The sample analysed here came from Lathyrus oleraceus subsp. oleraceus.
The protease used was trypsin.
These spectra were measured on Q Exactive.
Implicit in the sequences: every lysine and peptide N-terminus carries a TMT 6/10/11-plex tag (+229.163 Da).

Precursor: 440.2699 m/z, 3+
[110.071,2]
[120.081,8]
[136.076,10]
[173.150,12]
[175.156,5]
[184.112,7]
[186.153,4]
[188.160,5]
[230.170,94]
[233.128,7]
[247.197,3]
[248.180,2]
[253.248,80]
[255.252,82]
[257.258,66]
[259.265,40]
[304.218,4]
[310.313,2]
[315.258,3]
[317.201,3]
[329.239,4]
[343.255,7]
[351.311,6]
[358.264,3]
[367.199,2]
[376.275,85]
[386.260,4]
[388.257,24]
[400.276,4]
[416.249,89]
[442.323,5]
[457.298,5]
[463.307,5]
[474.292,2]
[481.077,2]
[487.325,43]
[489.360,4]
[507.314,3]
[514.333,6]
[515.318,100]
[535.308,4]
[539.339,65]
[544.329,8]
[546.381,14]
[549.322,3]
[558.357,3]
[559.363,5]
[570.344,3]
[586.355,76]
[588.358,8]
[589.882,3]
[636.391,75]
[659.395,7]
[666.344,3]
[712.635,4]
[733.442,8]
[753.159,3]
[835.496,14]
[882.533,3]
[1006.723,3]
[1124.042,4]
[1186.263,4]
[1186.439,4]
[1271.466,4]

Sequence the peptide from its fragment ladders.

Precursor m/z 440.2699 at 3+ works out to 1317.788 Da neutral mass.

We read the y series from the C-terminus, starting from water plus a proton (19.018):
y1 376.275: +357.257 = K(+229.16)
y2 539.339: +163.064 = Y
y3 636.391: +97.052 = P
y4 733.442: +97.051 = P
Remainder from the last y ion to MH+: 585.35 = a gap, not read here

Starting from a proton (1.007), the b series reads from the N-terminus:
b1 416.249: +415.242 = W with the terminal +229.16
b2 515.318: +99.069 = V
b3 586.355: +71.037 = A

The spectrum matches WVAPPYK, whose calculated mass is 1317.785 Da.

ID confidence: almost certain
Ions assigned:
376.275  y1
539.339  y2
636.391  y3
733.442  y4
416.249  b1
515.318  b2
586.355  b3
358.264  y1-H2O
388.257  a1
487.325  a2
558.357  a3
136.076  immonium Y
230.170  tag ion